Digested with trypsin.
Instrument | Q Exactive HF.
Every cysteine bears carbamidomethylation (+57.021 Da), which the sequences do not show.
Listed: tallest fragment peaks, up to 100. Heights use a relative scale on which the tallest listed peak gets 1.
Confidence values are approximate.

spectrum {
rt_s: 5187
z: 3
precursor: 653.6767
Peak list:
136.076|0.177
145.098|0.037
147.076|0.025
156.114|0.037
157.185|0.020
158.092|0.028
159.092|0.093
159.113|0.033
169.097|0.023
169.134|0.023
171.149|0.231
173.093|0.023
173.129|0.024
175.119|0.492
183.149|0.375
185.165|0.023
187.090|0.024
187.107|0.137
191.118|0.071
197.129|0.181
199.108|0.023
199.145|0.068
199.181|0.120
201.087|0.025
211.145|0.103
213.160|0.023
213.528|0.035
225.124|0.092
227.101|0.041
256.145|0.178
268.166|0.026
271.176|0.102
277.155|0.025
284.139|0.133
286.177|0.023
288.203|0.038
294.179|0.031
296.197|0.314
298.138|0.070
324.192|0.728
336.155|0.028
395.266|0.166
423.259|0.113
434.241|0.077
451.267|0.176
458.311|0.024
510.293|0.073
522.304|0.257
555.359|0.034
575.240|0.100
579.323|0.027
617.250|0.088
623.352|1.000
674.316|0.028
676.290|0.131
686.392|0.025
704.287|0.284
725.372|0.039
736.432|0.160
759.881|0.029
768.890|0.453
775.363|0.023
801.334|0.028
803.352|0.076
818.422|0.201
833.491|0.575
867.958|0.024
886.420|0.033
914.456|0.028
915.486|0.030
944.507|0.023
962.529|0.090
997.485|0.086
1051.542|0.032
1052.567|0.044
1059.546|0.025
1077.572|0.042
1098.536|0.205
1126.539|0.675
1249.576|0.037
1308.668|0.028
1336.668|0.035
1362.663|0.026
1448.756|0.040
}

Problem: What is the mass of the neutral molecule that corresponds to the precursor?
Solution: M = (m/z − 1.00728) × 3 = 1958.008 Da.

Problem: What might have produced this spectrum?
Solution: [Gln->pyro-Glu]-QLVVSSERDEPITAYLR, probability 99%

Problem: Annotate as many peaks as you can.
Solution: y1 +R at 175.12 | y2 +L at 288.20 | y3 +Y at 451.27 | y4 +A at 522.30 | y5 +T at 623.35 | y6 +I at 736.43 | y7 +P at 833.49 | y8 +E at 962.53 | y12^2 at 725.37 | y13^2 +S at 768.89 | y14^2 +V at 818.42 | y15^2 +V at 867.96 | b2 +[Gln->pyro-Glu]-QL at 225.12 | b3 +V at 324.19 | b4 +V at 423.26 | b5 +S at 510.29 | b10 at 1126.54 | b12 +PI at 1336.67 | y1-NH3 at 158.09 | y2-NH3 at 271.18 | y3-NH3 at 434.24 | y9-H2O at 1059.55 | y13-H2O^2 at 759.88 | y16-H2O^2 at 915.49 | a2 at 197.13 | a3 at 296.20 | a4 at 395.27 | internal-TA-CO at 145.10 | internal-VS-CO at 159.11 | internal-VS-H2O at 169.10 | internal-VV-CO at 171.15 | internal-TA at 173.09 | internal-PI-CO at 183.15 | internal-LV-CO at 185.17 | internal-VS at 187.11 | internal-EP-CO at 199.11 | internal-VV at 199.15 | internal-PI at 211.15 | internal-LV at 213.16 | internal-EP at 227.10 | internal-VVS-H2O at 268.17 | internal-YL at 277.16 | internal-VVS at 286.18 | internal-TAY at 336.16 | Y immonium at 136.08

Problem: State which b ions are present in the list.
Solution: b2, b3, b4, b5, b10 and b12.

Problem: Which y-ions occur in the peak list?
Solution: y1, y2, y3, y4, y5, y6, y7, y8, y12, y13, y14 and y15.

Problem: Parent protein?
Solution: DNA-directed RNA polymerase subunit alpha (rpoA, A0A147EWD2, Microbacterium testaceum), residues 82 to 98 (other genes whose proteins hold it: 1).

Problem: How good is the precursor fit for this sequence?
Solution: Calculation gives m/z 653.6776, hence an error of -1.3 ppm.